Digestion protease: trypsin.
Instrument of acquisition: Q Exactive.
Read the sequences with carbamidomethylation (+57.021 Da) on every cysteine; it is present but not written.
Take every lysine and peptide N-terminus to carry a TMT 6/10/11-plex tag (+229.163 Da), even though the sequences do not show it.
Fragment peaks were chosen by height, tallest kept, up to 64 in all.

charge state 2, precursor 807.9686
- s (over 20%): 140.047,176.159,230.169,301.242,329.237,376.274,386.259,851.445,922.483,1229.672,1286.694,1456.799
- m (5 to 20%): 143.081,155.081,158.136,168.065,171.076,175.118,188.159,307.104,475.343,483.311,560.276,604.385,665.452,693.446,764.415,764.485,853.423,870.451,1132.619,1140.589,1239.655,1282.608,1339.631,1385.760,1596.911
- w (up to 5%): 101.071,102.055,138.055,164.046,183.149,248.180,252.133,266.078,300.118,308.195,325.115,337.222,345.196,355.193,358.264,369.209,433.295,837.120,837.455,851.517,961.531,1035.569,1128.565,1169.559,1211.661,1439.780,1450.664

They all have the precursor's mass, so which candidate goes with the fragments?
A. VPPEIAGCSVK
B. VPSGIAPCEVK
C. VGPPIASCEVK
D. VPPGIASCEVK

Option C: VGPPIASCEVK. Ion types: b and y; matched: 6 for A, 9 for B, 18 for C and 14 for D.

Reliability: 99%
Peak assignments: 230.169 cleaved tag, 329.237 b1, 301.242 a1, 386.259 b2, 1286.694 y10, 1229.672 y9, 376.274 y1, 922.483 y6, 851.445 y5, 475.343 y2, 1132.619 y8, 693.446 b5, 1140.589 b9, 665.452 a5, 764.485 b6, 155.081 int GP, 764.415 y4, 604.385 y3, 483.311 b3, 1239.655 b10, 252.133 int GPP, 1035.569 y7, 102.055 Imm-E, 358.264 a2, 369.209 int PIAS, 1211.661 y9-H2O, 308.195 int PPI, 851.517 b7